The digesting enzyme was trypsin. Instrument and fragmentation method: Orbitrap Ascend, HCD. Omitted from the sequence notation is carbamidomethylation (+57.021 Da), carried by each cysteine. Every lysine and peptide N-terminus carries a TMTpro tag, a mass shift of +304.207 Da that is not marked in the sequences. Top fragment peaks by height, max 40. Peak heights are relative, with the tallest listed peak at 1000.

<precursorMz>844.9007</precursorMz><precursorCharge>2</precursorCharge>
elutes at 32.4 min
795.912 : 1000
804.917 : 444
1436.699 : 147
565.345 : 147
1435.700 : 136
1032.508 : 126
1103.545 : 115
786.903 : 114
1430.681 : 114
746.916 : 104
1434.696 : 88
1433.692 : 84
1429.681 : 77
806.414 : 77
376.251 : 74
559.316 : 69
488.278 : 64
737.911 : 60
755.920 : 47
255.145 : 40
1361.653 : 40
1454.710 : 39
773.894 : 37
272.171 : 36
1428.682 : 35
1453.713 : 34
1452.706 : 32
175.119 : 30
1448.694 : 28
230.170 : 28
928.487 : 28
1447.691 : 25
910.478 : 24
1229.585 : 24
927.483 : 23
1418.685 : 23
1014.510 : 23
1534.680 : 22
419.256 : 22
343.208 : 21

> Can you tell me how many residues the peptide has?
Residue count: 14.

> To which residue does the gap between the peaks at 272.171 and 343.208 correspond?
They sit 71.037 apart, and that matches alanine (A) (residue mass 71.037).

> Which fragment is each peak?
175.119: y1, 272.171: y2, 343.208: y3, 806.414: y8, 1032.508: y10, 1103.545: y11, 419.256: b2, 255.145: y2-NH3, 1229.585: y13-H3PO4, 488.278: b3-H3PO4, 559.316: b4-H3PO4, 1014.510: b9-H3PO4, 795.912: p-H3PO4++

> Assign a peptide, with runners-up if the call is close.
GGS[+79.9663]APEGATYAAPR (99%)

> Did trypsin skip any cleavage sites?
It has none.

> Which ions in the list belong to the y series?
y1, y2, y3, y8, y10 and y11.

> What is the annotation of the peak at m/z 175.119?
The m/z 175.119 peak is y1, meaning the last residue (R), charge 1+.